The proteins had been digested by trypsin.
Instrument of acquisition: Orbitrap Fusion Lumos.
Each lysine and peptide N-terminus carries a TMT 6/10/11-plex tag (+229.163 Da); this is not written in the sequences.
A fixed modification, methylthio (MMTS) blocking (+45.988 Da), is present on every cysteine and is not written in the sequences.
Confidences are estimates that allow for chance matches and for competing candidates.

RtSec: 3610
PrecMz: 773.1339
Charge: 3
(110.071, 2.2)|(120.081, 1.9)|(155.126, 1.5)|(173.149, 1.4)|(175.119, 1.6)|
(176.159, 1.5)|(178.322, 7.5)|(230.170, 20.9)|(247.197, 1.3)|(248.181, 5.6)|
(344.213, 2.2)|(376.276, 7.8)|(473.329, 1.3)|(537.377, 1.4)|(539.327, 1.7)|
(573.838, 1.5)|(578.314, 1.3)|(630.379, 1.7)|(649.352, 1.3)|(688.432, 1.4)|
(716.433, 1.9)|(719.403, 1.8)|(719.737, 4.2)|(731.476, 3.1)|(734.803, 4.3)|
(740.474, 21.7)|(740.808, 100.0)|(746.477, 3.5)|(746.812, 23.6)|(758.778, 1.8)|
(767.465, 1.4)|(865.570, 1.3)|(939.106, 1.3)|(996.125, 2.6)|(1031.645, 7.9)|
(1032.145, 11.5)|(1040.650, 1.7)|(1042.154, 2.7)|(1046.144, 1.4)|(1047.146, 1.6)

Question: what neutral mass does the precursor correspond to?
From (m/z − 1.00728) × 3 we get 2316.380 Da.

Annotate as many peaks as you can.
120.081 (imm(F)), 230.170 (intact tag), 344.213 (b1), 376.276 (y1), 537.377 (y5^2), 539.327 (b6^2), 573.838 (b7-H3PO4^2), 578.314 (b3), 630.379 (b8-H3PO4^2), 649.352 (b4), 740.474 (prec-H3PO4^3)

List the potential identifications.
NFSAAKS[+79.9663]LLNKK
Confidence in the match: 0.99

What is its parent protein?
Calcium/calmodulin-dependent protein kinase type II subunit gamma (Camk2g, Q923T9), residues 313 to 324 (shared; other genes: 1).

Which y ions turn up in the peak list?
y1 and y5.